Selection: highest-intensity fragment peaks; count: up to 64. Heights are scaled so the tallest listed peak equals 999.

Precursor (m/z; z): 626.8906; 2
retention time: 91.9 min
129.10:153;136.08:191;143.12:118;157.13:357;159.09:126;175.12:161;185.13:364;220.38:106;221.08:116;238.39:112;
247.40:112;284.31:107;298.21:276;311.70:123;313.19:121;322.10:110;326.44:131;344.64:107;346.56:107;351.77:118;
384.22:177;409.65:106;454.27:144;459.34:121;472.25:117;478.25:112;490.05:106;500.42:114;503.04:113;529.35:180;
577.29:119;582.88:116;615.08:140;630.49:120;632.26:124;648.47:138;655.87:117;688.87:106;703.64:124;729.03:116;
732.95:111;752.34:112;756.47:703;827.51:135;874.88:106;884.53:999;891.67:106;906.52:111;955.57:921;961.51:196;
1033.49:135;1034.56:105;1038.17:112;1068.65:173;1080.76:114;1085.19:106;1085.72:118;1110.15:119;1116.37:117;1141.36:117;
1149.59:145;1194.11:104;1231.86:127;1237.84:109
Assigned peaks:
  175.12 y1 +R
  529.35 y4 +LLQ
  756.47 y7 +GAV
  827.51 y8 +A
  884.53 y9 +G
  955.57 y10 +A
  1068.65 y11 +I
  185.13 b2 +AL
  298.21 b3 +I
  157.13 a2
  313.19 int. IAGA
Possible identities: {"ALIAGAGAVLLQR": 0.99}
Mods: none
Elemental formula: C56H101N17O15
Monoisotopic mass: 1251.7663 Da
Precursor error: +0.3 ppm
Share of listed intensity explained: 41%
Organism: Chlamydomonas reinhardtii

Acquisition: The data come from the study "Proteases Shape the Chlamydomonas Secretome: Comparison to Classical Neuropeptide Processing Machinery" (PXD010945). Species: Chlamydomonas reinhardtii. Conditions of this sample: material: soluble secretome of mating gametes; extract: SDS-PAGE gel slice, tryptic digest. The digest was prepared with trypsin. MS/MS acquired on Orbitrap Fusion.